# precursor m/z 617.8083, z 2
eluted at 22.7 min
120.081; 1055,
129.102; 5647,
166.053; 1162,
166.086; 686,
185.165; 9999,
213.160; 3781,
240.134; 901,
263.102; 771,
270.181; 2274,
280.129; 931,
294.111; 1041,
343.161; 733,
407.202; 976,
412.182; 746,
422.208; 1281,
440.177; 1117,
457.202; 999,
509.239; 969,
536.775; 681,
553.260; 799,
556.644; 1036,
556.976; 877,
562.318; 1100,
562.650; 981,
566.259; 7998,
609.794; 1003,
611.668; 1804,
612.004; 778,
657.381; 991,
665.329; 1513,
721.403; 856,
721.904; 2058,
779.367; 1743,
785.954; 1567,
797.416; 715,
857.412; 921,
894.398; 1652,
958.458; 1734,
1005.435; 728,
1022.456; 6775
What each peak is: 166.053 is y1, 294.111 is y2, 422.208 is y3, 509.239 is y4, 566.259 is y5, 665.329 is y6, 779.367 is y7, 894.398 is y8, 1022.456 is y10, 213.160 is b2, 270.181 is b3, 958.458 is y10-CH4SO, 1005.435 is y10-NH3, 553.260 is b6-NH3, 185.165 is a2, 343.161 is internal VGAD
Possible peptides:
1. IVGADNVGSKQM[Oxidation] (confidence 99%)
Molecular formula: C50H87N15O19S; Monoisotopic mass: 1233.6023 Da; Mass error: -0.2 ppm; Bonds covered: 10 of 11; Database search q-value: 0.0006; Neutral mass: 1233.602 Da; Peptide ends: one end was not made by the enzyme; Residues the ladder does not order: I1-V2

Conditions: Sample origin: Homo sapiens. Sample conditions: strain: HEK 293T; extract: chymotrypsin digest. Proteolysis was carried out with chymotrypsin. Fragmentation was carried out by HCD, with Q Exactive as the instrument.